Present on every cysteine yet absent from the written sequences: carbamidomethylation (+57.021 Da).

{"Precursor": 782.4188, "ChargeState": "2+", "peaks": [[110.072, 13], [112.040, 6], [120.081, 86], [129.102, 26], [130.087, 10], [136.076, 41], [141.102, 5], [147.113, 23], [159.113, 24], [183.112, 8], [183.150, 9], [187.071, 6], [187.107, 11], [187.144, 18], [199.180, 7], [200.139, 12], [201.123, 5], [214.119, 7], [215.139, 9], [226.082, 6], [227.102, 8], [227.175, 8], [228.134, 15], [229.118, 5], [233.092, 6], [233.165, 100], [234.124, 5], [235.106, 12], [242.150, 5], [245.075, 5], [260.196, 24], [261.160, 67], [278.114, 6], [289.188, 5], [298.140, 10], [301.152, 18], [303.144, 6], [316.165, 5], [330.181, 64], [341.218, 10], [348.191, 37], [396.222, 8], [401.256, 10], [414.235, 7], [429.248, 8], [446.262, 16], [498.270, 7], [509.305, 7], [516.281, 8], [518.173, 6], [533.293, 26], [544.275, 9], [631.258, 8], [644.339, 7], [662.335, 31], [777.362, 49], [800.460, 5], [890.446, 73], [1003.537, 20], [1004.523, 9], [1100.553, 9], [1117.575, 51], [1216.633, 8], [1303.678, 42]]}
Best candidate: LFSVNLLDESGEIK
Estimated confidence: 99%
Lower-ranked matches: none found
Modified residues: none; Calculated monoisotopic mass: 1562.8192 Da; Error: +2.5 ppm; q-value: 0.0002; Order not fixed by the main ion series: L1-F2, G11-E12
Ion assignments: 147.113 -> y1, 260.196 -> y2, 446.262 -> y4, 533.293 -> y5, 662.335 -> y6, 777.362 -> y7, 890.446 -> y8, 1003.537 -> y9, 1117.575 -> y10, 1216.633 -> y11, 1303.678 -> y12, 261.160 -> b2, 348.191 -> b3, 129.102 -> y1-H2O, 130.087 -> y1-NH3, 330.181 -> b3-H2O, 429.248 -> b4-H2O, 544.275 -> b5-NH3, 1100.553 -> b10-H2O, 233.165 -> a2, 159.113 -> internal-SV-CO, 187.071 -> internal-GE, 187.107 -> internal-SV, 199.180 -> internal-LL-CO, 200.139 -> internal-NL-CO, 201.123 -> internal-LD-CO, 214.119 -> internal-VN, 227.175 -> internal-LL, 228.134 -> internal-NL, 229.118 -> internal-LD, 235.106 -> internal-FS, 245.075 -> internal-DE, 301.152 -> internal-SVN, 341.218 -> internal-NLL, 414.235 -> internal-SVNL, 120.081 -> imm F

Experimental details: The sample was taken from Verticillium dahliae JR2. Mycelium grown 5 days in potato dextrose medium; protein extraction, GFP-Trap agarose pull-down, chloroform-methanol extraction, trypsin digest with RapiGest, StageTip cleanup; nanoLC-MS/MS on Q Exactive HF (HCD), MaxQuant/Perseus label-free analysis. The sample: strain: JR2; material: mycelium; medium: potato dextrose medium; time: 5 days growth; extract: GFP-Trap pull-down eluate. Protease: trypsin. Run on Q Exactive HF. Processing: isotope clusters collapsed and converted to charge 1; other peaks left as measured.